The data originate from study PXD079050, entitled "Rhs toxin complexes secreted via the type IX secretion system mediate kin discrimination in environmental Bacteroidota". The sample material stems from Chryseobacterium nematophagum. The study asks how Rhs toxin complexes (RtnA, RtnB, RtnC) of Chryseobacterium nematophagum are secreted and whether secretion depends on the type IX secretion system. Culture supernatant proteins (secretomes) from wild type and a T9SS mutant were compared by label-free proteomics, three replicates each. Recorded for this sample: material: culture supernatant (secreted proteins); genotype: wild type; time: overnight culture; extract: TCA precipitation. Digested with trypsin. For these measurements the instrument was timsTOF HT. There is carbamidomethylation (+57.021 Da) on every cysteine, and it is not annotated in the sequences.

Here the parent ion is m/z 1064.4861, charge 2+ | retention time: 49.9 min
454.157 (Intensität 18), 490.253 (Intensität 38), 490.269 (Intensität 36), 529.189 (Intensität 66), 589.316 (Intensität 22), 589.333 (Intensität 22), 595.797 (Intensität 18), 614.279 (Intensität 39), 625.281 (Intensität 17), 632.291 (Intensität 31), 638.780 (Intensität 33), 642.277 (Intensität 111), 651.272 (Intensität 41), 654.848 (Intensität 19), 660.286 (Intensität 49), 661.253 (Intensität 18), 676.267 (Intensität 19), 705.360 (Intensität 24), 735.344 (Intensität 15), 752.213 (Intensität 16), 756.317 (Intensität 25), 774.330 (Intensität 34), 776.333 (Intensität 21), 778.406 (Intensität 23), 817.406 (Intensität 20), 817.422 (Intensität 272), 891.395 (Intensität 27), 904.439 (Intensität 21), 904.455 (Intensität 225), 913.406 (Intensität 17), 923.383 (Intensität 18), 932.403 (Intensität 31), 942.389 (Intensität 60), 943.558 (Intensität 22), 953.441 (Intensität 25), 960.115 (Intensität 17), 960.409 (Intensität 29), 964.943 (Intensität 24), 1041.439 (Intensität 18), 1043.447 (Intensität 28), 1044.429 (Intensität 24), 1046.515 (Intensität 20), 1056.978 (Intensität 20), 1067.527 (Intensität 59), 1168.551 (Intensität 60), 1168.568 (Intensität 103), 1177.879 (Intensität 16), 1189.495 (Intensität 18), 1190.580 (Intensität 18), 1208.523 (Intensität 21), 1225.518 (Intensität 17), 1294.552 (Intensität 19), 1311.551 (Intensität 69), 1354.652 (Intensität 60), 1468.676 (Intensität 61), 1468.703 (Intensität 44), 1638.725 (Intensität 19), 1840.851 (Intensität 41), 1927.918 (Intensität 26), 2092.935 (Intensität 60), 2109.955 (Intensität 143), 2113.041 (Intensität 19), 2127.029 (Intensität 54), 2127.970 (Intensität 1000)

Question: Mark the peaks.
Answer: y4 = 490.269, y5 = 589.333, y7 = 817.422, y8 = 904.455, y9 = 1067.527, y10 = 1168.568, y11 = 1354.652, y12 = 1468.676, y16 = 1840.851, y17 = 1927.918, b7 = 660.286, b8 = 774.330, b9 = 960.409, b12 = 1311.551, b15 = 1638.725, b6-H2O = 529.189, b7-H2O = 642.277, b8-H2O = 756.317, b9-H2O = 942.389, b10-H2O = 1043.447, b10-NH3 = 1044.429, a7 = 632.291, p = 2127.970

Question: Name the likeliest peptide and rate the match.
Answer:
* EASSDGINWTYSPMVDISR	almost certain, 99%

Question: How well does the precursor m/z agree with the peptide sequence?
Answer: The calculated m/z is 1064.4862, so the error is -0.1 ppm.

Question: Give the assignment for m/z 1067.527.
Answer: What appears at m/z 1067.527 is y9, namely the last 9 residues (YSPMVDISR), charge 1+.

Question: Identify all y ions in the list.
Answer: y4, y5, y7, y8, y9, y10, y11, y12, y16 and y17.